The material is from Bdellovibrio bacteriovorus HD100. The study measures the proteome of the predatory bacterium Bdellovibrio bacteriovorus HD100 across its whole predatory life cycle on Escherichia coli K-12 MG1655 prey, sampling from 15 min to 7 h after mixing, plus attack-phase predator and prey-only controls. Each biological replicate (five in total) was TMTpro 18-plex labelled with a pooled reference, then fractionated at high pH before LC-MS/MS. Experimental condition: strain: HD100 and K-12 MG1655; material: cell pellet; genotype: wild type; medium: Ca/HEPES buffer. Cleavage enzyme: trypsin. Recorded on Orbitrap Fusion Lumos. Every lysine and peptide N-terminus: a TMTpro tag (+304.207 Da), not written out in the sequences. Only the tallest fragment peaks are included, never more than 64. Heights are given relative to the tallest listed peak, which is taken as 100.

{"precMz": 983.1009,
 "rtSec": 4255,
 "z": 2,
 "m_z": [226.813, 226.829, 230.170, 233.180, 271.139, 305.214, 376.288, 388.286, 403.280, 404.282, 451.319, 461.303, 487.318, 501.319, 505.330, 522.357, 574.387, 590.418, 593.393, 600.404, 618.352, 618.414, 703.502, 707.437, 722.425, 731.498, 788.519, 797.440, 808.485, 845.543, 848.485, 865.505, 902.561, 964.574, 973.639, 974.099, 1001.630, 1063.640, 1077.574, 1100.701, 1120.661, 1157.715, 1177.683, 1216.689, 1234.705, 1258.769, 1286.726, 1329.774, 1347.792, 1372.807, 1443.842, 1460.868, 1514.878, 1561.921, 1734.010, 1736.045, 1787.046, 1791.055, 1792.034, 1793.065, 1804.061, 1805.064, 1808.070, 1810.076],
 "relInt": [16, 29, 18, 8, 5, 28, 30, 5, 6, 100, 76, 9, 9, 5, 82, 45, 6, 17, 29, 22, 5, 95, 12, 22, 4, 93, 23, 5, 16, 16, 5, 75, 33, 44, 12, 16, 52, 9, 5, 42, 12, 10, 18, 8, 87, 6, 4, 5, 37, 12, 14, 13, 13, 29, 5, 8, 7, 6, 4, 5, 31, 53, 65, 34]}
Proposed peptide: VTIIGGGVVGTNAAK - 99%
Mass error: -2.2 ppm; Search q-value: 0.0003; Protein's organism: Bdellovibrio bacteriovorus; Precursor neutral mass: 1964.187 Da
What each peak is: 271.14 int GGGV, 305.21 cleaved tag, 376.29 a1, 404.28 b1, 451.32 y1, 487.32 b2-18, 505.33 b2, 522.36 y2, 590.42 a3, 593.39 y3, 600.40 b3-18, 618.41 b3, 703.50 a4, 707.44 y4, 722.43 y13-17^2, 731.50 b4, 788.52 b5, 808.49 y5, 845.54 b6, 848.49 y6-17, 865.51 y6, 902.56 b7, 964.57 y7, 973.64 a8, 974.10 prec-18^2, 1001.63 b8, 1063.64 y8, 1100.70 b9, 1120.66 y9, 1157.72 b10, 1177.68 y10, 1216.69 y11-18, 1234.71 y11, 1258.77 b11, 1329.77 y12-18, 1347.79 y12, 1372.81 b12, 1443.84 b13, 1460.87 y13, 1514.88 b14, 1561.92 y14